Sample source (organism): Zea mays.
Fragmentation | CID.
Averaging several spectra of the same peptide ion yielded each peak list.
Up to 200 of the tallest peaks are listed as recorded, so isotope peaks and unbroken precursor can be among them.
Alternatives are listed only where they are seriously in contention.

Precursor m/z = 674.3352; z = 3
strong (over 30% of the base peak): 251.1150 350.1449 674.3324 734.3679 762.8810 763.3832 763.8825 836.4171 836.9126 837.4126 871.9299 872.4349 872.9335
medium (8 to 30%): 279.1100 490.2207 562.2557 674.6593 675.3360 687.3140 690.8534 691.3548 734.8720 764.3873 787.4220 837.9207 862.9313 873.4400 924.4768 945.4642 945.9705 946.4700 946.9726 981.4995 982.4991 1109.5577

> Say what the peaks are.
490.2207 y4 | 787.4220 y7 +LLA | 924.4768 y8 +H | 981.4995 y9 +G | 1109.5577 y10 +Q | 690.8534 y13++ +GTL | 734.3679 y14++ +S | 762.8810 y15++ +G | 836.4171 y16++ +F | 871.9299 y17++ +A | 945.4642 y18++ +F | 279.1100 b2 +MF | 350.1449 b3 +A | 862.9313 y17-H2O++ | 251.1150 a2 | 674.3324 p+++ | 674.6593 p+++ iso1 | 691.3548 y13++ iso1 | 734.8720 y14++ iso1 | 763.3832 y15++ iso1 | 763.8825 y15++ iso2 | 764.3873 y15++ iso3 | 836.9126 y16++ iso1 | 837.4126 y16++ iso2 | 837.9207 y16++ iso3 | 872.4349 y17++ iso1 | 872.9335 y17++ iso2 | 873.4400 y17++ iso3 | 945.9705 y18++ iso1 | 946.4700 y18++ iso2 | 946.9726 y18++ iso3 | 982.4991 y9 iso1

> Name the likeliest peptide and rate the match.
{"MFAFGSGTLQGHLLAGEER": "99%"}

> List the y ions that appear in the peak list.
y4, y7, y8, y9, y10, y13, y14, y15, y16, y17 and y18.